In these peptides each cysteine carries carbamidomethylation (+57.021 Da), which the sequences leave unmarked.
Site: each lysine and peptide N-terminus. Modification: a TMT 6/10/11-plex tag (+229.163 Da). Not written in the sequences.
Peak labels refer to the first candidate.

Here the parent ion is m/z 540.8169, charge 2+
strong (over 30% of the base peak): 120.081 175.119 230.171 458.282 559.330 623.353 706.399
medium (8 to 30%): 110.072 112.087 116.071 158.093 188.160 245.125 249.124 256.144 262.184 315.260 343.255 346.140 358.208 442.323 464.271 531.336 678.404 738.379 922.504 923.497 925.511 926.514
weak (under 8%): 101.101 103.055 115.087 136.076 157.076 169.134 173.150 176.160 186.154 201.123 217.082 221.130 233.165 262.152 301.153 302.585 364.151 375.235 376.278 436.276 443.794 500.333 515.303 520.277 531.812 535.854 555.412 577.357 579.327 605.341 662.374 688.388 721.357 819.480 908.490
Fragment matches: {"175.12": "y1 +R", "262.15": "y2 +S", "375.24": "y3 +L", "623.35": "y5 +TF", "738.38": "y6 +D", "343.26": "b1 +L", "458.28": "b2 +D", "559.33": "b3 +T", "706.40": "b4 +F", "819.48": "b5 +L", "158.09": "y1-NH3", "245.13": "y2-NH3", "358.21": "y3-NH3", "605.34": "y5-H2O", "721.36": "y6-NH3", "688.39": "b4-H2O", "315.26": "a1", "531.34": "a3", "678.40": "a4", "531.81": "parent-H2O++", "201.12": "internal LS", "217.08": "internal DT", "221.13": "internal TF-CO", "249.12": "internal TF", "346.14": "internal DTF-H2O", "364.15": "internal DTF", "112.09": "imm(R-NH3)", "120.08": "imm(F)", "230.17": "tag ion"}
First choice: LDTFLSR
Confidence in the match: 99%
Mods: only the fixed ones | Monoisotopic mass: 1079.6178 Da | Matched intensity: 72% | Precursor neutral mass: 1079.619 Da | Order not fixed by the main ion series: none

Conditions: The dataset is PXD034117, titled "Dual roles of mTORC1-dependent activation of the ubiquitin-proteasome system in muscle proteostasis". The sample derives from Mus musculus. The sample: material: skeletal muscle. Digestion was done with trypsin. Spectra were acquired on Q Exactive HF.